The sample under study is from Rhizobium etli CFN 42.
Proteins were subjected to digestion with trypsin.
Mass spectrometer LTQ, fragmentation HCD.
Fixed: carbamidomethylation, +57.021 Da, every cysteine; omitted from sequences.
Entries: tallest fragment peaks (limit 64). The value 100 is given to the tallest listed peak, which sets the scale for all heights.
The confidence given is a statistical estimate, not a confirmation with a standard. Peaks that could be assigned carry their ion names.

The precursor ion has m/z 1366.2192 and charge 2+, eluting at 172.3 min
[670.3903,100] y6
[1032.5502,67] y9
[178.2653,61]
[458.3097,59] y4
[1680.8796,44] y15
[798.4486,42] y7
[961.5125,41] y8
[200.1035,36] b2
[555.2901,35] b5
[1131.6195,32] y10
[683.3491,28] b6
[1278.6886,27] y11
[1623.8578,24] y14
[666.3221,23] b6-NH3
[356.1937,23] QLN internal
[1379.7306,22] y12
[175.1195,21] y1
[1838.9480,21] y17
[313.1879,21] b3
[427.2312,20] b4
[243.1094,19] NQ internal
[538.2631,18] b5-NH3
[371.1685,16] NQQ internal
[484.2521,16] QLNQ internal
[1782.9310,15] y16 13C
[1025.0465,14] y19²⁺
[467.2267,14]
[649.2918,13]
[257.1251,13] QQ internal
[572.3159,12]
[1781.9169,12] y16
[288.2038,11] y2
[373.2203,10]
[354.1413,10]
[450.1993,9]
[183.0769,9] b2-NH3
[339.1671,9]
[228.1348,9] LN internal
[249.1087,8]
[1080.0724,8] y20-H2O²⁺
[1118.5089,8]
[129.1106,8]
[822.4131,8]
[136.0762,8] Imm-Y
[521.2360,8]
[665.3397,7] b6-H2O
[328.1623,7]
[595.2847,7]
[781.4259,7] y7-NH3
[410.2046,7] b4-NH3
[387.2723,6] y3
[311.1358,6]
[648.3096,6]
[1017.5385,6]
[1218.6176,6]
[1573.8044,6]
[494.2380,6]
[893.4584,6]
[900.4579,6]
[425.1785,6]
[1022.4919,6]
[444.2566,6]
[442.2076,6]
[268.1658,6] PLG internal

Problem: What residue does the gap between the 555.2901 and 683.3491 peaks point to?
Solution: The residue mass of glutamine (Q) is 128.0586, which matches the gap of 128.0590.

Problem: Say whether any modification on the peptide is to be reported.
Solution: No, nothing to report.

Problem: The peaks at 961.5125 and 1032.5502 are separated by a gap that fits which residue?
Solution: The gap equals 71.0377 and corresponds to alanine (A), which has a residue mass of 71.0371.

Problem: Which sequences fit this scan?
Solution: AQLNQQPLGTGPFTFVAYQPDAVIR (99%)

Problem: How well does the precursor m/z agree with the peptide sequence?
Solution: Referenced to the computed m/z of 1366.2138, the error is +4.0 ppm.